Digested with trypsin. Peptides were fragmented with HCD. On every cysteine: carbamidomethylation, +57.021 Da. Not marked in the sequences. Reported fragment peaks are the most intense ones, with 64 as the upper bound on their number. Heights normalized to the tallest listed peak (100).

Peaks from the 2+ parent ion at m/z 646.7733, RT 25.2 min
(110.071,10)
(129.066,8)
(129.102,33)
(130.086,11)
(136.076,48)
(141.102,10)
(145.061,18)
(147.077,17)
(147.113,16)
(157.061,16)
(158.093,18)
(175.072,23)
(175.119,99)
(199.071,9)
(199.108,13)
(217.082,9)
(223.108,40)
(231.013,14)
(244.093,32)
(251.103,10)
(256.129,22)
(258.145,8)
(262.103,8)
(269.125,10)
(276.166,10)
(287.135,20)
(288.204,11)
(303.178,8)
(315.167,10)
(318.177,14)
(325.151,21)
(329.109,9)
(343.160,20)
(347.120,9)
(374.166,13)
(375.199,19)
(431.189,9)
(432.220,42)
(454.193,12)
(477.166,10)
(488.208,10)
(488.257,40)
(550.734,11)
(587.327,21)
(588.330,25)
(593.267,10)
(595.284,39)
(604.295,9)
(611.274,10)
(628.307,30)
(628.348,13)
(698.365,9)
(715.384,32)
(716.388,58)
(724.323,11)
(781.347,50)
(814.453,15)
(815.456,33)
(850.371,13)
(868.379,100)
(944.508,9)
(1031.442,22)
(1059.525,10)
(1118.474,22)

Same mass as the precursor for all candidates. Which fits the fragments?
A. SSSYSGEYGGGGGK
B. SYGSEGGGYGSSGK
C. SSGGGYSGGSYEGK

(A)
For the b and y ions, the match counts are 12 for A, 2 for B and 3 for C.

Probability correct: 99%
Marked peaks: y10 at 868.38 | y9 at 781.35 | imm(Y) at 136.08 | y6 at 432.22 | y7 at 595.28 | y1-H2O at 129.10 | b3-H2O at 244.09 | b2 at 175.07 | y12 at 1118.47 | y11 at 1031.44 | y5 at 375.20 | a2 at 147.08 | y1 at 147.11 | b2-H2O at 157.06 | y4 at 318.18 | y10-H2O at 850.37 | y12-H2O^2 at 550.73 | y1-NH3 at 130.09 | y8 at 724.32 | b3 at 262.10